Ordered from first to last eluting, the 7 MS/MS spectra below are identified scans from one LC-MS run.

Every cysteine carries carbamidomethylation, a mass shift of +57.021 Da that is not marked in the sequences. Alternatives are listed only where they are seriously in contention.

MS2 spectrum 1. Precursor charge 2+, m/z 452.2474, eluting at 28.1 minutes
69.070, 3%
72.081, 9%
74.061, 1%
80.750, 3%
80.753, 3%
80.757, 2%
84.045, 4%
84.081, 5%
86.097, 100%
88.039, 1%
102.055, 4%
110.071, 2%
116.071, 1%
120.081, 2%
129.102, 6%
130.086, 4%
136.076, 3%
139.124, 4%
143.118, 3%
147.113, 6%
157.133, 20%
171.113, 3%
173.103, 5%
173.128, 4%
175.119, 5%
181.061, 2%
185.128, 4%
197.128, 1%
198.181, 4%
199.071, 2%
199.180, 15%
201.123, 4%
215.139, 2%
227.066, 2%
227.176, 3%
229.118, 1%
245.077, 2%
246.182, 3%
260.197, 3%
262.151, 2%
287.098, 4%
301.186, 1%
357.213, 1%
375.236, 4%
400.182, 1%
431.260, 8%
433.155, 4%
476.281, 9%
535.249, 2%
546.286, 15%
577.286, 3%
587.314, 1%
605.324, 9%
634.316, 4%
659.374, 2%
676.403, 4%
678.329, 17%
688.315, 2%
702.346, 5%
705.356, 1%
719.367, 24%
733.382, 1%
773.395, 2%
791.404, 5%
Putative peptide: ALNETLSR
Estimated probability: 99%
Other candidates: none
Mass error: -2.1 ppm; Backbone bonds with an ion: 6 of 7; Precursor neutral mass: 902.480 Da
Assignments: imm(T) (74.061), imm(E-18) (84.045), imm(L/I) (86.097), imm(E) (102.055), a2 (157.133), int(LS-28) (173.128), y1 (175.119), b2 (185.128), int(TL-18) (197.128), int(LS) (201.123), int(TL) (215.139), y2 (262.151), y3 (375.236), y4 (476.281), y5-18 (587.314), y5 (605.324), y6-17 (702.346), y6 (719.367)

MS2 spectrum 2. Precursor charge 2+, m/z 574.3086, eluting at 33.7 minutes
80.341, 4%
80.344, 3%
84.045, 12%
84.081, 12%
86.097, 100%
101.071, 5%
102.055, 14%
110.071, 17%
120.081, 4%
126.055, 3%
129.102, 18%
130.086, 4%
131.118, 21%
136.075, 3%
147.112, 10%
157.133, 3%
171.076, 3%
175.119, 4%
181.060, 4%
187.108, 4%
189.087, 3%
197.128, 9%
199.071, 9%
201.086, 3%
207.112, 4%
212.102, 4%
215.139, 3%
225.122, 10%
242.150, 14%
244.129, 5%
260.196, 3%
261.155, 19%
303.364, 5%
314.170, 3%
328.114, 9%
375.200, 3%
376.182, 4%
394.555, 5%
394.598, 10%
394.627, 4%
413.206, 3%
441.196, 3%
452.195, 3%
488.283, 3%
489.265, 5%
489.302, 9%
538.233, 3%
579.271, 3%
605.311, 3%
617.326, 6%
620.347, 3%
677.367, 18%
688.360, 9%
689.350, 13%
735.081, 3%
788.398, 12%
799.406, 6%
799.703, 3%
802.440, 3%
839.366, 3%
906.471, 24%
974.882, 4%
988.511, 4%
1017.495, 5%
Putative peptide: LQTQGMGTALK
Estimated probability: 99%
Other candidates: none
Mass error: -3.5 ppm; Backbone bonds with an ion: 6 of 10; Precursor neutral mass: 1146.603 Da
Assignments: imm(Q-17) (84.045), imm(K-17) (84.081), imm(L/I) (86.097), imm(Q) (101.071), y1-18 (129.102), y1-17 (130.086), y1 (147.112), b2-17 (225.122), b2 (242.150), y2 (260.196), y5 (489.302), y6 (620.347), y7 (677.367), y8-17 (788.398), y9 (906.471), y10-17 (1017.495)
Further peaks fit a co-eluting peptide: ESEIAELNNK [z=2] - y2 (261.155), y3 (375.200), y4 (488.283), y5 (617.326), y6 (688.360)

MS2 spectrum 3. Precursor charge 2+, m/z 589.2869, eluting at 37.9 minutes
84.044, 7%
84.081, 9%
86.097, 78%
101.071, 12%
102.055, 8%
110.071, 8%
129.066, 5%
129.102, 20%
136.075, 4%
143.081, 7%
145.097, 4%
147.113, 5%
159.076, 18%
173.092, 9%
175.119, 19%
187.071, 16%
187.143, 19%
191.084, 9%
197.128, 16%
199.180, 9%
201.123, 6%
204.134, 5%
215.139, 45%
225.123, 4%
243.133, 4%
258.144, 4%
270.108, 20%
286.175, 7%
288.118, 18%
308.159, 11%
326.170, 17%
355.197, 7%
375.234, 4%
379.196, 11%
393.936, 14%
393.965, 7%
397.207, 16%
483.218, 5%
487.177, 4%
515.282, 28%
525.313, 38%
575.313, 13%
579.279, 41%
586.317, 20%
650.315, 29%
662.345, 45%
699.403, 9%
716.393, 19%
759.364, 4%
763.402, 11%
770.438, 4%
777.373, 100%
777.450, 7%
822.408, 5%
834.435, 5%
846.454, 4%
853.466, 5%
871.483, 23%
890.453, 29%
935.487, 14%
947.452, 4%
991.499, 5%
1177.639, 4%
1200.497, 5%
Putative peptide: DATLDSAEISR
Estimated probability: 99%
Other candidates: none
Mass error: -2.5 ppm; Backbone bonds with an ion: 7 of 10; Precursor neutral mass: 1176.559 Da
Assignments: imm(E-18) (84.044), imm(L/I) (86.097), imm(E) (102.055), a2 (159.076), y1 (175.119), b2 (187.071), b3-18 (270.108), int(ATL) (286.175), b3 (288.118), y3 (375.234), y5 (575.313), y6 (662.345), y7-18 (759.364), y7 (777.373), y8 (890.453), y9 (991.499)
Further peaks fit a co-eluting peptide: EITALAPSTM[Oxidation]K [z=2] - y1 (147.113), b2 (243.133), y5 (579.279), y6 (650.315), y7 (763.402), y8 (834.435), y9 (935.487)

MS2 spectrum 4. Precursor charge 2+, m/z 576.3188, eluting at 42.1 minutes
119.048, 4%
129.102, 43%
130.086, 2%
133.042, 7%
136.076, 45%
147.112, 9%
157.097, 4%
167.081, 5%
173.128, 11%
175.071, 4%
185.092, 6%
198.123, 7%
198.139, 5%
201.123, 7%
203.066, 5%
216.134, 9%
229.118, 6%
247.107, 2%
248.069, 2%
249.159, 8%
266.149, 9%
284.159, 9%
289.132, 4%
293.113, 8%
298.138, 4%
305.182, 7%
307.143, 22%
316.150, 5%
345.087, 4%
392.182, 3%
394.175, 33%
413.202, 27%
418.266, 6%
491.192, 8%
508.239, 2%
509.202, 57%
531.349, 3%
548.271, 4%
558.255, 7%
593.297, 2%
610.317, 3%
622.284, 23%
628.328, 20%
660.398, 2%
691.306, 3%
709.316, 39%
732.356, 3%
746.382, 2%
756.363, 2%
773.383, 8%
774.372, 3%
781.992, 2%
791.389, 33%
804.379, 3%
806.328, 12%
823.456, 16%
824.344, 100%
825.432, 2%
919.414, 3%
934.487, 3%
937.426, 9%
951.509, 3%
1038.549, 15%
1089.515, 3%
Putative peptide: ISQYEIISAK
Estimated probability: 99%
Other candidates: none
Mass error: -0.3 ppm; Backbone bonds with an ion: 9 of 9; Precursor neutral mass: 1150.623 Da
Assignments: y1-18 (129.102), y1-17 (130.086), imm(Y) (136.076), y1 (147.112), a2 (173.128), b2 (201.123), y3 (305.182), y4 (418.266), y5 (531.349), y6 (660.398), y7 (823.456), b8 (934.487), y8 (951.509), y9 (1038.549)
Further peaks fit a co-eluting peptide: SKPSVEYIDSLDSCK [z=3] - b2 (216.134), y2 (307.143), y3 (394.175), y4 (509.202), y5 (622.284), b6 (628.328), y6 (709.316), b7 (791.389), y7 (824.344), y8 (937.426)

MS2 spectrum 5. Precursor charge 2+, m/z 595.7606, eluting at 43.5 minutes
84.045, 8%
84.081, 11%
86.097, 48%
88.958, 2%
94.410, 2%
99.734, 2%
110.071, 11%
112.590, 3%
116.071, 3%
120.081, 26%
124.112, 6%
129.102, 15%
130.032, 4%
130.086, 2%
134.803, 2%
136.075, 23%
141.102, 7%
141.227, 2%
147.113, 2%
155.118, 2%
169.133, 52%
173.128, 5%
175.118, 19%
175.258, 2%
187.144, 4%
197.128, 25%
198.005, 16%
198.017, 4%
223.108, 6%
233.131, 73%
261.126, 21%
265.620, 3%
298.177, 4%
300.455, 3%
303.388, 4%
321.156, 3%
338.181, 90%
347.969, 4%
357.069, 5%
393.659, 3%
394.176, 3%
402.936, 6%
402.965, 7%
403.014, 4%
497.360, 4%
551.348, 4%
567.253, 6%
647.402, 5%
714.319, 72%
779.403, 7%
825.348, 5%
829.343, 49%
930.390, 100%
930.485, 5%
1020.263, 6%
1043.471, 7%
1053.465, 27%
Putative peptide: M[Oxidation]LTDFNDYR
Estimated probability: 99%
Other candidates: none
Mass error: -0.6 ppm; Backbone bonds with an ion: 7 of 8; Precursor neutral mass: 1189.507 Da
Assignments: imm(L/I) (86.097), imm(F) (120.081), imm(Y) (136.075), y1 (175.118), b2-64 (197.128), a2 (233.131), b2 (261.126), b3-64 (298.177), y2-17 (321.156), y2 (338.181), y4 (567.253), y5 (714.319), y6 (829.343), y7 (930.390), y8 (1043.471)

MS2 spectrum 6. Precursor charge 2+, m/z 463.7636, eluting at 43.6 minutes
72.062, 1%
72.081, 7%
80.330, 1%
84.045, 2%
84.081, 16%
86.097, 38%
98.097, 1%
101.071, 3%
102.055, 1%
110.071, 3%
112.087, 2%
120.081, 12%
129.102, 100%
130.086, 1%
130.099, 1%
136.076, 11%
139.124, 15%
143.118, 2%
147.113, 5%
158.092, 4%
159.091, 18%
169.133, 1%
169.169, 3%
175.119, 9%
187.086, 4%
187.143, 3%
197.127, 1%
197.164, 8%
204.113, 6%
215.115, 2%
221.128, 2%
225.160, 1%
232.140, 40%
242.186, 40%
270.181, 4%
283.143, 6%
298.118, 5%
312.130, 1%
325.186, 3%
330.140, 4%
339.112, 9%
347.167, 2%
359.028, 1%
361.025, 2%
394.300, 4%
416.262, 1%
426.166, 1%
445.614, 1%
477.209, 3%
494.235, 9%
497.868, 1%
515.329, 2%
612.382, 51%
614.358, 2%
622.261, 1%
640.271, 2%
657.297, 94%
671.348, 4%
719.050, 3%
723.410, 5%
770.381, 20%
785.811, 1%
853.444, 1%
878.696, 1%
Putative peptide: WQPVQLR
Estimated probability: 98%
Other candidates: none
Mass error: -0.8 ppm; Backbone bonds with an ion: 4 of 6; Precursor neutral mass: 925.513 Da
Assignments: imm(V) (72.081), imm(Q-17) (84.045), imm(L/I) (86.097), imm(Q) (101.071), imm(R-17) (112.087), y1-17 (158.092), imm(W) (159.091), y1 (175.119), b2-17 (298.118), int(QPV) (325.186), y3 (416.262), b4-17 (494.235), y4 (515.329), y5 (612.382), y6-17 (723.410)

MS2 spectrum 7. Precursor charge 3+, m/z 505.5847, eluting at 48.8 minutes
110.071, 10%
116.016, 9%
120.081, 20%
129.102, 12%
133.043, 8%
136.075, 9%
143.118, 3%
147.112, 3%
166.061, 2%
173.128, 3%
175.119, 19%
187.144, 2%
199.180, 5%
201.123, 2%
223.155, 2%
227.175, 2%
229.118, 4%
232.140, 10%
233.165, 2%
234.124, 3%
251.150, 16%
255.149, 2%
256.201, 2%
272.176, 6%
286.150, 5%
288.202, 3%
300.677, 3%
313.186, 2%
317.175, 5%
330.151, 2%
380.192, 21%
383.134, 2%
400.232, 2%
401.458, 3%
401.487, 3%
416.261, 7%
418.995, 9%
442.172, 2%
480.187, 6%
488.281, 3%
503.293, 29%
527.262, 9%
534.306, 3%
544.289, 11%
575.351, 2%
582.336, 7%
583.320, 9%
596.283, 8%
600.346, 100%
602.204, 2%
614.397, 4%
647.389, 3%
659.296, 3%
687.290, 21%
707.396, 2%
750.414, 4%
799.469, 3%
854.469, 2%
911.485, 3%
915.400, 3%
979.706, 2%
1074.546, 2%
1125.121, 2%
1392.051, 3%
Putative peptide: LHEFCLDPSLQR
Estimated probability: 99%
Other candidates: none
Mass error: -1.6 ppm; Backbone bonds with an ion: 8 of 11; Precursor neutral mass: 1513.732 Da
Assignments: imm(H) (110.071), imm(F) (120.081), imm(C(cam)) (133.043), int(SL-28) (173.128), y1 (175.119), int(SL) (201.123), a2 (223.155), int(LD) (229.118), b2 (251.150), y2-17 (286.150), y5^2+ (300.677), b3 (380.192), y3 (416.261), y4 (503.293), b4 (527.262), y5-18 (582.336), y5-17 (583.320), y5 (600.346), a5 (659.296), b5 (687.290), b7 (915.400)
Further peaks fit a co-eluting peptide: ILTDYGFIGHPQR [z=3] - b2 (227.175), y3 (400.232), y6 (707.396), y8 (911.485), y9 (1074.546)

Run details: The sample was taken from Schistosoma mansoni. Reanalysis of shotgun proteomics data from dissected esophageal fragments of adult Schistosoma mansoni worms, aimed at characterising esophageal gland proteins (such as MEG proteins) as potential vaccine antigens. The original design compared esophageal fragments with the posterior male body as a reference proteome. Recorded for this sample: material: esophageal fragment of adult worm; time: adult, 45 days after mouse infection. The digest was prepared with trypsin. Analysis was carried out on Q Exactive HF.